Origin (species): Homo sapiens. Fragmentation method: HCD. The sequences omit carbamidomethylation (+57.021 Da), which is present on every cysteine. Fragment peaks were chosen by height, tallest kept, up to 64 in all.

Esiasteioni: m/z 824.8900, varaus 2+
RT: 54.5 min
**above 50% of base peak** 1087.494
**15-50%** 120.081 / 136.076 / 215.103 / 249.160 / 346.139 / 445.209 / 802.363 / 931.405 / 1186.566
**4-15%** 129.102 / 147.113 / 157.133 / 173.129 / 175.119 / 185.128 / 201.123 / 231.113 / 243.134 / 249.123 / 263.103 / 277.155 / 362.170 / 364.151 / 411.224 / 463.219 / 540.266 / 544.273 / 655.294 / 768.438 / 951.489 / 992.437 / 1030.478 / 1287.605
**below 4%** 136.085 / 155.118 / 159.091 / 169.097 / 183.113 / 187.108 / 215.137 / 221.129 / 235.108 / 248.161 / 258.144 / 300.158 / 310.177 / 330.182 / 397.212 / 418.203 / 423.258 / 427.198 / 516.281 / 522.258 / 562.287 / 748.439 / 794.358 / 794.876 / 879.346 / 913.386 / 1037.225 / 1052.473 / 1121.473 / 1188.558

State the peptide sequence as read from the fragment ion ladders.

The precursor at m/z 824.8900, charge 2+, has a neutral mass of 1647.765 Da.

y ions in order from the C-terminus, measured from water plus a proton (19.018):
y1 147.113: +128.095 = K
y2 248.161: +101.048 = T
y3 411.224: +163.063 = Y
y4 540.266: +129.042 = E
y5 655.294: +115.028 = D
y6 802.363: +147.069 = F
y7 931.405: +129.042 = E
y8 1030.478: +99.073 = V
y9 1087.494: +57.016 = G
y10 1186.566: +99.072 = V
y11 1287.605: +101.039 = T
Taking the last y ion from MH+ leaves 361.17 = an unread stretch

Reading from the N-terminal end, the b series starts at a proton (1.007):
b2 215.103: +214.096 = perhaps D + V (order unknown)
b3 362.170: +147.067 = F
b4 463.219: +101.049 = T
b5 562.287: +99.068 = V

That gives [214.096 Da]FTVGVEFDEYTK; these steps do not settle the rest.

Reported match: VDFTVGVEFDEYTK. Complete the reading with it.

214.096 = VD (calculated 214.095)
Calculated mass 1647.767 Da; observed 1647.765 Da.

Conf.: 99%
Explained peaks:
- 147.113: y1
- 248.161: y2
- 411.224: y3
- 540.266: y4
- 655.294: y5
- 802.363: y6
- 931.405: y7
- 1030.478: y8
- 1087.494: y9
- 1186.566: y10
- 1287.605: y11
- 215.103: b2
- 362.170: b3
- 463.219: b4
- 562.287: b5
- 129.102: y1-H2O
- 522.258: y4-H2O
- 913.386: y7-H2O
- 445.209: b4-H2O
- 544.273: b5-H2O
- 187.108: a2
- 173.129: internal TV-CO
- 183.113: internal TV-H2O
- 201.123: internal TV
- 221.129: internal FT-CO
- 231.113: internal FT-H2O
- 235.108: internal DF-CO
- 249.123: internal FT
- 258.144: internal TVG
- 263.103: internal DF
- 346.139: internal DFT-H2O
- 364.151: internal DFT
- 120.081: imm(F)
- 136.076: imm(Y)